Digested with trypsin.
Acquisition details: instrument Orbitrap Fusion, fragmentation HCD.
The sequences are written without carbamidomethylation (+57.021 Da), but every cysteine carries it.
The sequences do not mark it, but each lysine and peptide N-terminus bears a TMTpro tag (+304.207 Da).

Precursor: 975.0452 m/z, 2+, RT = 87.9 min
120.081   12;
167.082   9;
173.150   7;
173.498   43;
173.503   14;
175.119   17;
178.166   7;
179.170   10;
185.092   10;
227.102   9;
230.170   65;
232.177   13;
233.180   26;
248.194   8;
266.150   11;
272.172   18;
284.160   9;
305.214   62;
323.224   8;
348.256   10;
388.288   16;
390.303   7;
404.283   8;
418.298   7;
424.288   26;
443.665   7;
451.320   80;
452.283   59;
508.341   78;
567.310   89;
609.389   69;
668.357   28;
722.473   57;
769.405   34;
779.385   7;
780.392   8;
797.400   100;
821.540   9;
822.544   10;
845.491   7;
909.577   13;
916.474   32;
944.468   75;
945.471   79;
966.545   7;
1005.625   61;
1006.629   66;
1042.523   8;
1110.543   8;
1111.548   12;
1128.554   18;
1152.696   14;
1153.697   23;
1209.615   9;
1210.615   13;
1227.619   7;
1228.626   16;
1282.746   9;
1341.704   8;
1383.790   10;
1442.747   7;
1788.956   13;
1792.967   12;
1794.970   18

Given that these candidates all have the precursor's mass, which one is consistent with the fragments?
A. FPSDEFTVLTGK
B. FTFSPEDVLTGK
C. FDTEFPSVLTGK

C

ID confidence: 99%
Assignments: y1 (451.320), y2 (508.341), y3 (609.389), y4 (722.473), y5 (821.540), y7 (1005.625), y8 (1152.696), b1 (452.283), b2 (567.310), b3 (668.357), b4 (797.400), b5 (944.468), b7 (1128.554), b8 (1227.619), b4-H2O (779.385), b7-H2O (1110.543), b8-H2O (1209.615), a1 (424.288), a4 (769.405), a5 (916.474), internal-PS-H2O (167.082), internal-PS (185.092), internal-PSV-H2O (266.150), internal-PSV (284.160), immonium F (120.081), whole tag (305.214), b5 iso1 (945.471), y7 iso1 (1006.629)